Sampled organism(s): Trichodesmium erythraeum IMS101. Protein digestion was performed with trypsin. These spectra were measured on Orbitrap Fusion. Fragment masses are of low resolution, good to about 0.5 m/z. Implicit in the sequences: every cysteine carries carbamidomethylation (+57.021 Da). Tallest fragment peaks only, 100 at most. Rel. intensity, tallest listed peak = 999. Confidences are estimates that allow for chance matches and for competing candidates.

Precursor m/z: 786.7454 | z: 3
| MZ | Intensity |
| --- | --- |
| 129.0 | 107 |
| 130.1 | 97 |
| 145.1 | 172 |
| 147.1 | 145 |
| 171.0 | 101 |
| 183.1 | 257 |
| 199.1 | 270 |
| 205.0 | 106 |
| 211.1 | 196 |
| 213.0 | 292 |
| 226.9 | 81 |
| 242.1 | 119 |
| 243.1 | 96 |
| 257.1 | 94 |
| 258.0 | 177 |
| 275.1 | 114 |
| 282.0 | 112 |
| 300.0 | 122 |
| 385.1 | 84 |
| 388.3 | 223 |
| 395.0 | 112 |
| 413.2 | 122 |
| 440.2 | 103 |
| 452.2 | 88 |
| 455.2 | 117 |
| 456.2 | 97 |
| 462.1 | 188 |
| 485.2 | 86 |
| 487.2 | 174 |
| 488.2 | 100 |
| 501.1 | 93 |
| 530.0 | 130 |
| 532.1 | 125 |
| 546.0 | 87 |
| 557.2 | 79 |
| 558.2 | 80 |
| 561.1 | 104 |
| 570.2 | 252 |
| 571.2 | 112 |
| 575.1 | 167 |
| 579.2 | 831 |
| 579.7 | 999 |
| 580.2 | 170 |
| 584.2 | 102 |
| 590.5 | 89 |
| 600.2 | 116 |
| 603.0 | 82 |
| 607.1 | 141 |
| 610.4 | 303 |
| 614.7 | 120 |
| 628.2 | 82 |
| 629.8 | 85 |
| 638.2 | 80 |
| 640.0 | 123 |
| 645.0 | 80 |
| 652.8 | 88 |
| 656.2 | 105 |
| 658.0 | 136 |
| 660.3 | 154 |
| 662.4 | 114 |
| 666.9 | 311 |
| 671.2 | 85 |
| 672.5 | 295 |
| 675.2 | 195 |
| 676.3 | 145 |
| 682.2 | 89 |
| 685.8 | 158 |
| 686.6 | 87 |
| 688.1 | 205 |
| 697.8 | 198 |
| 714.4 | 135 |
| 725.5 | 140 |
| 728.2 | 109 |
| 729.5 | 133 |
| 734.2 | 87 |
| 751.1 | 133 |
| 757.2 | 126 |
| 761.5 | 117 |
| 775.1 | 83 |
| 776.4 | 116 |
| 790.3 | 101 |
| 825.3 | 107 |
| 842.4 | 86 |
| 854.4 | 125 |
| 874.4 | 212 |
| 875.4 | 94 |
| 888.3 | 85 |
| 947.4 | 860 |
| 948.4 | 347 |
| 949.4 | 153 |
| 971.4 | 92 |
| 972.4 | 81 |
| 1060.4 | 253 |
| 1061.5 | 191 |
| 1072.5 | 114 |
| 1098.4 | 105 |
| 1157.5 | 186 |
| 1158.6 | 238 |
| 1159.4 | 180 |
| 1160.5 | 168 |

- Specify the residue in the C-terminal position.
  K = lysine.

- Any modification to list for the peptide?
  Yes, report oxidation on M6.

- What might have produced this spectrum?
  1. VVTIGM[Oxidation]EQPDISTEQNIVIQK [very strong, 99%]

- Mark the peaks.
  y1 (147.1); a2 (171.0); b2 (199.1); y2-H2O (257.1); y2 (275.1); b3 (300.0); y3 (388.3); b4 (413.2); b5-H2O (452.2); y4 (487.2); y5 or b11²⁺ (600.2); y6 (714.4); y7 (842.4); b8 (874.4); b8 isotope (875.4); y8 or b9 (971.4); y9 (1072.5)

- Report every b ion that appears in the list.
  b2, b3, b4 and b8.